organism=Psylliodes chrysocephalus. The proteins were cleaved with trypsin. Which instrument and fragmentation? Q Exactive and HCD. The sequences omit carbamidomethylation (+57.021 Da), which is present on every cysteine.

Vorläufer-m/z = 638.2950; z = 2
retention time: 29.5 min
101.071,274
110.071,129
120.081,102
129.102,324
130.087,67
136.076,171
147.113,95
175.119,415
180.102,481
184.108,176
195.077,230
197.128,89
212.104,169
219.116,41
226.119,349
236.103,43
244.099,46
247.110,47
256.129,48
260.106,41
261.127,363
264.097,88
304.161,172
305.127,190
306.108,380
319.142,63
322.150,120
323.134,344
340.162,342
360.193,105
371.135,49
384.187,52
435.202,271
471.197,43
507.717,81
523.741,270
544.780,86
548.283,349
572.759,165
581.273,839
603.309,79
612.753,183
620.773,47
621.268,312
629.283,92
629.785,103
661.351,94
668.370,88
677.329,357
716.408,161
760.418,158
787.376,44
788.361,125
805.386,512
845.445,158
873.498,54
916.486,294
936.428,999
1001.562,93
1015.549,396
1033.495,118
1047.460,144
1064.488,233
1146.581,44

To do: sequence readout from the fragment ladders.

Converting the precursor at m/z 638.2950 (2+) to neutral mass gives 1274.575 Da.

Start at 19.018 (water plus a proton) and follow the y series from the C-terminus:
y1 175.119: +156.101 = R
y2 304.161: +129.042 = E
y3 435.202: +131.041 = M
y4 548.283: +113.081 = L/I
y5 677.329: +129.046 = E
y6 805.386: +128.057 = Q
y7 936.428: +131.042 = M
y8 1064.488: +128.060 = Q
Gap from the last y ion to MH+: 211.09 = a gap, perhaps N + P

Start at 1.007 (a proton) and follow the b series from the N-terminus:
b2 212.104: +211.097 = a gap, perhaps N + P
b3 340.162: +128.058 = Q
b4 471.197: +131.035 = M

Result: {211.097}QMQELMER, incomplete where a mass is shown. Each L may be isoleucine.

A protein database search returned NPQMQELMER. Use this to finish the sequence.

The gap of 211.097 is NP, calculated 211.096.
Its calculated mass is 1274.575 Da, and the precursor gives 1274.575.

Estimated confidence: secure
Assigned peaks: 936.428 is y7, 581.273 is y9^2, 805.386 is y6, 175.119 is y1, 677.329 is y5, 548.283 is y4, 226.119 is internal-PQ, 323.134 is b3-NH3, 340.162 is b3, 101.071 is imm Q, 435.202 is y3, 523.741 is y8-H2O^2, 1064.488 is y8, 195.077 is b2-NH3, 184.108 is a2, 304.161 is y2, 212.104 is b2, 572.759 is y9-NH3^2, 1047.460 is y8-NH3, 788.361 is y6-NH3, 322.150 is b3-H2O, 629.785 is p-NH3^2, 629.283 is p-H2O^2, 787.376 is y6-H2O, 471.197 is b4, 260.106 is internal-QM